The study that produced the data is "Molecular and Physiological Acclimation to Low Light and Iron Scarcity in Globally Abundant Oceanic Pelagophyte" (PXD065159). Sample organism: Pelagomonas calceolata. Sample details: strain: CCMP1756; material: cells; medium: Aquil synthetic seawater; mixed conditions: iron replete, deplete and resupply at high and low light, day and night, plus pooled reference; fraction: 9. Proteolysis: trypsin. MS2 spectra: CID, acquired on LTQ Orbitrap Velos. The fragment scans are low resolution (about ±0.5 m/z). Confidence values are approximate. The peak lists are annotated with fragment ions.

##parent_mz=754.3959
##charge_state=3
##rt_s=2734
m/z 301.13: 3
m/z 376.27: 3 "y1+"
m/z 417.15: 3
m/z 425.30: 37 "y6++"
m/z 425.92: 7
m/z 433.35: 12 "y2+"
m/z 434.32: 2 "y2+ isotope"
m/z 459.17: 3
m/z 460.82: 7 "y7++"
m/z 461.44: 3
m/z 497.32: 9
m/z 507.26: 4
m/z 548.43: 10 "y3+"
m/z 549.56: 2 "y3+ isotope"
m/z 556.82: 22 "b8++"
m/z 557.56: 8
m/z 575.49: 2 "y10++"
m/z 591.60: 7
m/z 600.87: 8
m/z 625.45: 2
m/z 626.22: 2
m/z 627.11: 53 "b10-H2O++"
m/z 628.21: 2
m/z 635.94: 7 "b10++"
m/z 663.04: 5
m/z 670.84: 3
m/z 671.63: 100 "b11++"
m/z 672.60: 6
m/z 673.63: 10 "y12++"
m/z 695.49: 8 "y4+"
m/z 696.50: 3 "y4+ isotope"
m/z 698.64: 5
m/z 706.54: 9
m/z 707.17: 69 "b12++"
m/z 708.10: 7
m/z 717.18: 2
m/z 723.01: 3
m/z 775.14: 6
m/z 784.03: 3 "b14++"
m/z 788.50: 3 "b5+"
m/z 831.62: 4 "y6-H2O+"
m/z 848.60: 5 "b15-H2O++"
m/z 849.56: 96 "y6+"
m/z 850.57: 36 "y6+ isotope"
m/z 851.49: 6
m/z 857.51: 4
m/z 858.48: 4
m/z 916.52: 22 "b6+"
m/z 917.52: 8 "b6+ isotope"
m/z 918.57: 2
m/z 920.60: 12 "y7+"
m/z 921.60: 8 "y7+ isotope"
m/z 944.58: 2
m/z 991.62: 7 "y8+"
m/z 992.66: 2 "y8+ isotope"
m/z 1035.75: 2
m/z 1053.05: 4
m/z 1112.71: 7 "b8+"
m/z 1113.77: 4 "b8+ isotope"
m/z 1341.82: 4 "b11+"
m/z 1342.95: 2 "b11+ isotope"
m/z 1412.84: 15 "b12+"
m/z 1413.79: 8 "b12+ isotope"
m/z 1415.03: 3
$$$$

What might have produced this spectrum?
[TMT6plex]-MNGQQQPVSAAAPGFDGK[TMT6plex]
Confidence in the match: 99%